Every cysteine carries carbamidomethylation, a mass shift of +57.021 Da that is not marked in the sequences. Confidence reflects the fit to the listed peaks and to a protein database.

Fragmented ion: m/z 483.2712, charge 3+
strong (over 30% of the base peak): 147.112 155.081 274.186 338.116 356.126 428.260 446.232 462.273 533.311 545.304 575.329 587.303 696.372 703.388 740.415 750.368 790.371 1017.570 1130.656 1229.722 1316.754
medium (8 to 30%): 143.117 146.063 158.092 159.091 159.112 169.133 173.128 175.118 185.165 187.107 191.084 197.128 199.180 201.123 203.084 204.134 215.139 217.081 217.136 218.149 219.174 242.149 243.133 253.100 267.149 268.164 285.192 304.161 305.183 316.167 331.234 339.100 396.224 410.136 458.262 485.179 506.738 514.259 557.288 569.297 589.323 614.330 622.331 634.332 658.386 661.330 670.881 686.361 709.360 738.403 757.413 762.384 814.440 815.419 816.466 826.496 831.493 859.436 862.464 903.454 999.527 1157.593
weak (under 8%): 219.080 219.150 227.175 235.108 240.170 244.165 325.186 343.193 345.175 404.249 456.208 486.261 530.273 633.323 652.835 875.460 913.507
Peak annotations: none made
Possible sequences: unidentified
Precursor neutral mass: 1446.792 Da

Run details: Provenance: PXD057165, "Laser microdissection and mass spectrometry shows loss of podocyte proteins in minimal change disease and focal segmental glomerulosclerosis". Species: Homo sapiens. Experimental condition: material: kidney glomeruli (laser-microdissected, FFPE biopsy); clinical group: membranous nephropathy. Proteolysis was carried out with trypsin. Spectra from Q Exactive.